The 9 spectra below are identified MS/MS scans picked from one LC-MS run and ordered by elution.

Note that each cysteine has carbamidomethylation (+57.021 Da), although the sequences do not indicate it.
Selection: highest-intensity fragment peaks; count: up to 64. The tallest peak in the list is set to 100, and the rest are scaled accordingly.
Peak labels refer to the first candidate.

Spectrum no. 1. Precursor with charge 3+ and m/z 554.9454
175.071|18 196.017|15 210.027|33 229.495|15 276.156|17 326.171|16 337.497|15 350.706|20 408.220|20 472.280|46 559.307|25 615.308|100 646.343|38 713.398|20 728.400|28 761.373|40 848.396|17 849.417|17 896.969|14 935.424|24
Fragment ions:
| m/z | ion |
|---|---|
| 276.156 | y2 |
| 472.280 | y4 |
| 559.307 | y5 |
| 646.343 | y6 |
| 761.373 | y7 |
| 848.396 | y8 |
| 935.424 | y9 |
| 615.308 | b5 |
| 728.400 | b6 |
| 408.220 | b7²⁺ |
| 175.071 | internal-SS |
| 326.171 | internal-PVE |
Candidate: TIREDISSDSSPVEK
How sure: 99%
Modified residues: none; Formula: C68H115N19O29; Precursor error: +2.1 ppm; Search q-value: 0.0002; Observed mass: 1661.814 Da

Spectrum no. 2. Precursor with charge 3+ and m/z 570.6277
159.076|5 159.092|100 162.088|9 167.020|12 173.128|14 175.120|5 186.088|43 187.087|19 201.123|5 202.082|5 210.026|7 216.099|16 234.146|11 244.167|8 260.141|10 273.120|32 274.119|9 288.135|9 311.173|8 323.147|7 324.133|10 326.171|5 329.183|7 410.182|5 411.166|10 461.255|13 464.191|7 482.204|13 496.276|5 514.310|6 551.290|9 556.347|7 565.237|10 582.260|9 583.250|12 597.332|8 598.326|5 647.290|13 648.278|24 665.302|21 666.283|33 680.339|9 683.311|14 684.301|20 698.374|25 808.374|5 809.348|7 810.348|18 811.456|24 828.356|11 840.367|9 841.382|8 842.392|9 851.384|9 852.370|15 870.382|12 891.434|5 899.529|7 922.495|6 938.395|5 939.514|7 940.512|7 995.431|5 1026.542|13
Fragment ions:
| m/z | ion |
|---|---|
| 175.120 | y1 |
| 551.290 | y5 |
| 680.339 | y6 |
| 840.367 | y7 |
| 556.347 | b5 |
Candidate: SKNIIVSQCEATGFR
How sure: 90%
Modified residues: only the fixed ones; Formula: C72H120N22O24S; Precursor error: +2.7 ppm; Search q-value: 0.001; Observed mass: 1708.861 Da
Likely interfering peptide: ISQITTYVSK (2+), giving b2 201.123, y2 234.146, b3 329.183, y4 496.276, y6 698.374, y7 811.456, y8 939.514

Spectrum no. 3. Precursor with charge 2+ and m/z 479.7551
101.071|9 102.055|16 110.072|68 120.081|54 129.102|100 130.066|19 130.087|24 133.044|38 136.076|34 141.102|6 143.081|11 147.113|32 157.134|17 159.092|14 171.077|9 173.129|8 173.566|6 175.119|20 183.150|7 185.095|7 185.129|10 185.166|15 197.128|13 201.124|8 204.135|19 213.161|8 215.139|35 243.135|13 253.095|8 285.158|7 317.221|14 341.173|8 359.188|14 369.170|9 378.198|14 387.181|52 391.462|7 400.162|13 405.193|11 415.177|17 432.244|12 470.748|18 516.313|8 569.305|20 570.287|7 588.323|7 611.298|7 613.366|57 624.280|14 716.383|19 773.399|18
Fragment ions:
| m/z | ion |
|---|---|
| 147.113 | y1 |
| 204.135 | y2 |
| 317.221 | y3 |
| 432.244 | y4 |
| 569.305 | y5 |
| 285.158 | y5²⁺ |
| 716.383 | y6 |
| 243.135 | b2 |
| 129.102 | y1-H2O |
| 130.087 | y1-NH3 |
| 624.280 | b5-H2O |
| 102.055 | a1 |
| 215.139 | a2 |
| 470.748 | p-H2O²⁺ |
| 400.162 | internal-FHD |
| 110.072 | Imm-H |
| 120.081 | Imm-F |
Candidate: ELFHDLGK
How sure: 99%
Modified residues: none; Formula: C44H67N11O13; Precursor error: +3.8 ppm; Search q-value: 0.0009; Observed mass: 957.496 Da

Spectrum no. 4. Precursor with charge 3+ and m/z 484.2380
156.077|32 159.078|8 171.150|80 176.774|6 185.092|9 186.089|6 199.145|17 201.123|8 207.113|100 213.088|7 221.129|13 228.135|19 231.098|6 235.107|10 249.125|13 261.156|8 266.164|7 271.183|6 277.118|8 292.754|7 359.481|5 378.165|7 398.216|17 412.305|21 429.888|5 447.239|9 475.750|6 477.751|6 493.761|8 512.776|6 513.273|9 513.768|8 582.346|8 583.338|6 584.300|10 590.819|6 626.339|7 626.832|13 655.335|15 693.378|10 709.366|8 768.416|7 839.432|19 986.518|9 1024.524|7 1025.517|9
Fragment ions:
| m/z | ion |
|---|---|
| 261.156 | y2 |
| 398.216 | y3 |
| 582.346 | y5 |
| 839.432 | y7 |
| 986.518 | y8 |
| 493.761 | y8²⁺ |
| 235.107 | b2 |
| 693.378 | y6-NH3 |
| 207.113 | a2 |
| 378.165 | internal-FET |
Candidate: SFETFEQALHNK
How sure: 99%
Modified residues: none; Formula: C65H95N17O21; Precursor error: +2.3 ppm; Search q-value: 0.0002; Observed mass: 1449.692 Da

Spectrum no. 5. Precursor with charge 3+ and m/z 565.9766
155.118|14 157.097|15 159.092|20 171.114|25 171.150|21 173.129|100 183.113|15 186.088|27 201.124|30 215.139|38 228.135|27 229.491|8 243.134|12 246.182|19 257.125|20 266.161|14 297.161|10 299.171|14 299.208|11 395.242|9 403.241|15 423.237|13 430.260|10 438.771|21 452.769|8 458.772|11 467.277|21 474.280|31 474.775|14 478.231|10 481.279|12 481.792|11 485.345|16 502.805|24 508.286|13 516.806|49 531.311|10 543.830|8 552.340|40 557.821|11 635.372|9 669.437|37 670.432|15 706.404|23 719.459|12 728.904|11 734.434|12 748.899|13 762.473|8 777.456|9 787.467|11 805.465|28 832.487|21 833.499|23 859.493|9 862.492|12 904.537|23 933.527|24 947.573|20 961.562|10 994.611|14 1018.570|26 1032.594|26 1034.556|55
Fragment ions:
| m/z | ion |
|---|---|
| 485.345 | y4 |
| 669.437 | y6 |
| 832.487 | y7 |
| 1018.570 | y8 |
| 201.124 | b2 |
| 183.113 | b2-H2O |
| 173.129 | a2 |
| 478.231 | internal-VTNY |
| 159.092 | Imm-W |
Candidate: TVVTNYWYPSPIKK
How sure: 90%
Modified residues: none; Formula: C82H122N18O21; Precursor error: +2.8 ppm; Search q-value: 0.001; Observed mass: 1694.908 Da

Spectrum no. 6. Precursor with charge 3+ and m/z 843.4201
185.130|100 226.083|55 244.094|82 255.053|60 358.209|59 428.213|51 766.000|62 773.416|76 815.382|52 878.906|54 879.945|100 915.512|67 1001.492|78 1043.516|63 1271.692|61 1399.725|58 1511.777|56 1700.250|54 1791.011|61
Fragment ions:
| m/z | ion |
|---|---|
| 358.209 | y3 |
| 915.512 | y8 |
| 1271.692 | y11 |
| 1399.725 | y12 |
| 879.945 | y15²⁺ |
| 1001.492 | y17²⁺ |
| 185.130 | b2 |
| 428.213 | b4 |
| 1511.777 | y13-NH3 |
| 226.083 | internal-EN-H2O |
| 244.094 | internal-EN |
Candidate: LAENVNEVMEQNELALNMKNPK
How sure: 90%
Modified residues: none; Formula: C106H178N30O37S2; Precursor error: -1.0 ppm; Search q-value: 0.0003; Observed mass: 2527.238 Da

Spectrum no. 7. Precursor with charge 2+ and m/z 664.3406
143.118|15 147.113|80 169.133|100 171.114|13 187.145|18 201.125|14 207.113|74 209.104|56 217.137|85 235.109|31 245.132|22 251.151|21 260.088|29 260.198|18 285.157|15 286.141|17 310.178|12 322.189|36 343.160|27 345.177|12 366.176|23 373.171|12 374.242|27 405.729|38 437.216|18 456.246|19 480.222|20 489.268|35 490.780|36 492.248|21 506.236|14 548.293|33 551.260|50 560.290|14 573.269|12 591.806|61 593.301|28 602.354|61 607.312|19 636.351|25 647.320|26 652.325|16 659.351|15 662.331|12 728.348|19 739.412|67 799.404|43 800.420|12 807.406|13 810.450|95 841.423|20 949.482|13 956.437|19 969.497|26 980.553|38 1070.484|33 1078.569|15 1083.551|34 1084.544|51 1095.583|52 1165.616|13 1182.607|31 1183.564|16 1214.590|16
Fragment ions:
| m/z | ion |
|---|---|
| 147.113 | y1 |
| 310.178 | y2 |
| 652.325 | y5 |
| 799.404 | y6 |
| 969.497 | y8 |
| 1083.551 | y9 |
| 1214.590 | y10 |
| 245.132 | b2 |
| 217.137 | a2 |
Candidate: IMNGIFDNIYK
How sure: 99%
Modified residues: none; Formula: C61H94N14O17S; Precursor error: +1.8 ppm; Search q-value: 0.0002; Observed mass: 1326.667 Da

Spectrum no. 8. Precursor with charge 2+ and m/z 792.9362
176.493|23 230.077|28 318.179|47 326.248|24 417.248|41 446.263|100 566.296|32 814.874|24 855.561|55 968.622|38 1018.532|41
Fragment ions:
| m/z | ion |
|---|---|
| 318.179 | y3 |
| 417.248 | y4 |
| 855.561 | y8 |
| 230.077 | b2 |
Candidate: DNADSNIVILLVGNK
How sure: 90%
Modified residues: none; Formula: C68H117N19O24; Precursor error: +3.8 ppm; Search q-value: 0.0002; Observed mass: 1583.858 Da

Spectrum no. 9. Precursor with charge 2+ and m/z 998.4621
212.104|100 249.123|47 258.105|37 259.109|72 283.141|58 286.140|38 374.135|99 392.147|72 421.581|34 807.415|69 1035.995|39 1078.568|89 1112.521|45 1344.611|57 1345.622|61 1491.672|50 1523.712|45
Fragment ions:
| m/z | ion |
|---|---|
| 1112.521 | y9 |
| 1344.611 | y11 |
| 1491.672 | y12 |
| 392.147 | b3 |
| 259.109 | b2-H2O |
| 374.135 | b3-H2O |
| 249.123 | a2 |
| 1345.622 | y11 iso1 |
Candidate: EFDIFTMNVSEYEIMK
How sure: 90%
Modified residues: none; Formula: C90H134N18O29S2; Precursor error: +4.6 ppm; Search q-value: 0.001; Observed mass: 1994.910 Da

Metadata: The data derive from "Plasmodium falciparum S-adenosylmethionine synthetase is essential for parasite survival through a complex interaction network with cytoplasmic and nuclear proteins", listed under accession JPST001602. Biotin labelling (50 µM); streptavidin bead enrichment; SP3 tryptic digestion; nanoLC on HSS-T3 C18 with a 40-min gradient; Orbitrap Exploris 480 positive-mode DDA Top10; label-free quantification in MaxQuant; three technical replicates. Sample details: organism: Plasmodium falciparum; strain: NF54; extract: streptavidin pull-down of biotinylated proteins; method: nanoLC-MS/MS Orbitrap Exploris 480 DDA positive mode. The sample was digested using trypsin. Method used for fragmentation: HCD.